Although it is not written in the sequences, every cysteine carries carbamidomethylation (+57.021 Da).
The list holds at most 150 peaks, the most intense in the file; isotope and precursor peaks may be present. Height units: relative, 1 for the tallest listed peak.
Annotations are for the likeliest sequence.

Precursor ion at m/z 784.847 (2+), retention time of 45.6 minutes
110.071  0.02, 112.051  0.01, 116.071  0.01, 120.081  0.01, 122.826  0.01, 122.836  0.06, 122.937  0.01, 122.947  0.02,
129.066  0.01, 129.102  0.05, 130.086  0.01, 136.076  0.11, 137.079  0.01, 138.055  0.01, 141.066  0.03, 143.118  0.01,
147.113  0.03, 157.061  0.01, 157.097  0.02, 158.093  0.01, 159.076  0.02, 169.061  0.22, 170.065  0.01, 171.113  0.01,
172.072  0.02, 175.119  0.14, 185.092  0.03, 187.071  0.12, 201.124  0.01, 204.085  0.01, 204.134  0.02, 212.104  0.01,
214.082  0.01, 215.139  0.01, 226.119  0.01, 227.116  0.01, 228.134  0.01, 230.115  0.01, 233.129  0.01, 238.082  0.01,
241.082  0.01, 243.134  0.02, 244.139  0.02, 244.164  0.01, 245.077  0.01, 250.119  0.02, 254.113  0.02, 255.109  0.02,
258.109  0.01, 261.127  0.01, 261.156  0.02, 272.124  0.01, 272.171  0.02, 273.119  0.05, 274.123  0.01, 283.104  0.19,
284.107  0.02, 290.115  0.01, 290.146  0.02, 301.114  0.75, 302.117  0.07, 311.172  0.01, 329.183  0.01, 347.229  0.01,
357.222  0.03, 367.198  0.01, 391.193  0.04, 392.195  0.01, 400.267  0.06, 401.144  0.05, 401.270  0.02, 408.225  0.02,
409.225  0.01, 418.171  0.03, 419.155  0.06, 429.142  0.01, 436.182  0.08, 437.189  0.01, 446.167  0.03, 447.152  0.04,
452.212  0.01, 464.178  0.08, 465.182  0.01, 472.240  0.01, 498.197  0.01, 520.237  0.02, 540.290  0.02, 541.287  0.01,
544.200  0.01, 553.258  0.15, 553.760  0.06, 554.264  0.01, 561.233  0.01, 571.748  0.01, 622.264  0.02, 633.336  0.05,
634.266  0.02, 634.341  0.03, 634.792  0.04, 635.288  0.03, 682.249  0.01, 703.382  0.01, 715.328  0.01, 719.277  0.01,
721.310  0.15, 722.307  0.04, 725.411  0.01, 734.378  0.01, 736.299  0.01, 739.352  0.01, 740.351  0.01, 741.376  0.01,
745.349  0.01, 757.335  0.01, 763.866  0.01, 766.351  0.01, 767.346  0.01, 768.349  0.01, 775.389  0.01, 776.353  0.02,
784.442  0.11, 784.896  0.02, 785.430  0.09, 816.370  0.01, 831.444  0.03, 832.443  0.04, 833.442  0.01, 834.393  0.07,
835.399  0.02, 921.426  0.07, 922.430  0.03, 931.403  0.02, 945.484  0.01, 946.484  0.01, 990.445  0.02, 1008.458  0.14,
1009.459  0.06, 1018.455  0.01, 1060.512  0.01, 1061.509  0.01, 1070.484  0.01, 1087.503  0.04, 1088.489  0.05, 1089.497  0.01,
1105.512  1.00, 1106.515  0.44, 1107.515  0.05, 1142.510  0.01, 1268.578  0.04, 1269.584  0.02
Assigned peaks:
136.08 → Y immonium
137.08 → Y immonium isotope
157.10 → internal-PS-CO
158.09 → y1-NH3
159.08 → a2
169.06 → b2-H2O
170.07 → b2-H2O isotope
172.07 → internal-GN
175.12 → y1
185.09 → internal-PS
187.07 → b2
201.12 → internal-SL
254.11 → internal-PSS-H2O
272.12 → internal-PSS
273.12 → a3
274.12 → a3 isotope
283.10 → b3-H2O
284.11 → b3-H2O isotope
290.15 → y2
301.11 → b3
302.12 → b3 isotope
391.19 → y3
392.20 → y3 isotope
436.18 → a4
437.19 → a4 isotope
446.17 → b4-H2O
447.15 → b4-NH3
452.21 → y8-H2O++
464.18 → b4
465.18 → b4 isotope
472.24 → internal-PSSLS
520.24 → y4
544.20 → b5-NH3
553.26 → y10++
553.76 → y10++ isotope
554.26 → y10++ 2nd isotope
561.23 → b5
634.79 → y11++
635.29 → y11++ isotope
721.31 → y6
722.31 → y6 isotope
834.39 → y7
835.40 → y7 isotope
921.43 → y8
922.43 → y8 isotope
990.45 → y9-H2O
1008.46 → y9
1009.46 → y9 isotope
1087.50 → y10-H2O
1088.49 → y10-NH3
1089.50 → y10-NH3 isotope
1105.51 → y10
1106.52 → y10 isotope
1107.52 → y10 2nd isotope
1268.58 → y11
1269.58 → y11 isotope
Proposed peptide: (ac)-SGNYPSSLSNETDR, likely, 75% / other, unlikely, 25%

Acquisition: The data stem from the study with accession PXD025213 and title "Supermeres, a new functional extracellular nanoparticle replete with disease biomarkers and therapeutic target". Source species: Homo sapiens. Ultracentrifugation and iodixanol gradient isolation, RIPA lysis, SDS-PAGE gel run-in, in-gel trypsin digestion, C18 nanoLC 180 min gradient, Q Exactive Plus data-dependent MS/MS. Proteins were proteolysed with trypsin. The instrument was Q Exactive Plus, and the fragmentation method was HCD.